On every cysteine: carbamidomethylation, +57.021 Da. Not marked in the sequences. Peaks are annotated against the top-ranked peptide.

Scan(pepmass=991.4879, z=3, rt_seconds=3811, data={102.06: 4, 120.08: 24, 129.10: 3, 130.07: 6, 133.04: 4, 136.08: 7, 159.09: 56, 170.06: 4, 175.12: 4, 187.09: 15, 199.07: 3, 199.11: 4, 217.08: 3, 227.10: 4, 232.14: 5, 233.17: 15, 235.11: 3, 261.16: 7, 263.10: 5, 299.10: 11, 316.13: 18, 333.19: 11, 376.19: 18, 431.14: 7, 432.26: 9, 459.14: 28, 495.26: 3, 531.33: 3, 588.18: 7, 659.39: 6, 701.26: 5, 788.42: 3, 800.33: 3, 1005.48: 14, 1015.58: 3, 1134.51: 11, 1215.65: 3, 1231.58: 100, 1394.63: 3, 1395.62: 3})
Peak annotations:
immonium E	102.06
immonium F	120.08
y_1-H2O	129.10
immonium C(cam)	133.04
a_2	233.17
b_2	261.16
b_3	376.19
y_9	1015.58
y_11	1215.65
Match: FIDFIISEECQNNFAETTSNRPVIK (prob. 60%); alternatively anything else (prob. 40%)

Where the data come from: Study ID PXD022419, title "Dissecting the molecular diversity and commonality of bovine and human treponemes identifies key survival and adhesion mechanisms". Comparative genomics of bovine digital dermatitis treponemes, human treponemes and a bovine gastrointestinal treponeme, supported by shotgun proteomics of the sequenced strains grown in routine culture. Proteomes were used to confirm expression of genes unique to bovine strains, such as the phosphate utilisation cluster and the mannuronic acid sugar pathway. Experimental condition: material: cell pellet. The protease here was trypsin. The data come from Q Exactive.